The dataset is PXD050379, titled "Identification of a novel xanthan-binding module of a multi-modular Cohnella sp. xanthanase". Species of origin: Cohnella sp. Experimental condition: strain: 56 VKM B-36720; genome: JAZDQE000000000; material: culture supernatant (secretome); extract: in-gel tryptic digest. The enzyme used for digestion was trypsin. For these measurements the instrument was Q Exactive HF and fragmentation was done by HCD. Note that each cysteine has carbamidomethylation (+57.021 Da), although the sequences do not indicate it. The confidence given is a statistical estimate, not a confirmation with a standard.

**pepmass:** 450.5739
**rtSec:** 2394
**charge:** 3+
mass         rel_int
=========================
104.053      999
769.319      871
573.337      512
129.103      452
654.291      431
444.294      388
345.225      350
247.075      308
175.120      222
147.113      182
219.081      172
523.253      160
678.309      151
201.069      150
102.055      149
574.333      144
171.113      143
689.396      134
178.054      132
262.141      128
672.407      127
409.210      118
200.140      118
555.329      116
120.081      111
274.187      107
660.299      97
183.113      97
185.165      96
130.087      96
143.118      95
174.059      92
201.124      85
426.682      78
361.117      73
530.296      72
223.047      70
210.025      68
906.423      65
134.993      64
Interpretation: AKFDESVEVAVR
Probability: 0.99
Modifications: none; Backbone bonds with an ion: 7 of 11; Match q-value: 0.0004; Source protein: Large ribosomal subunit protein uL1 (rplA, A0ABT6T9A1); Observed mass: 1348.700 Da
Annotated peaks: 102.055 -> immonium E; 120.081 -> immonium F; 175.120 -> y1; 183.113 -> b2-NH3; 200.140 -> b2; 274.187 -> y2; 345.225 -> y3; 444.294 -> y4; 555.329 -> y5-H2O; 573.337 -> y5; 660.299 -> b6-H2O; 672.407 -> y6; 678.309 -> b6; 906.423 -> b8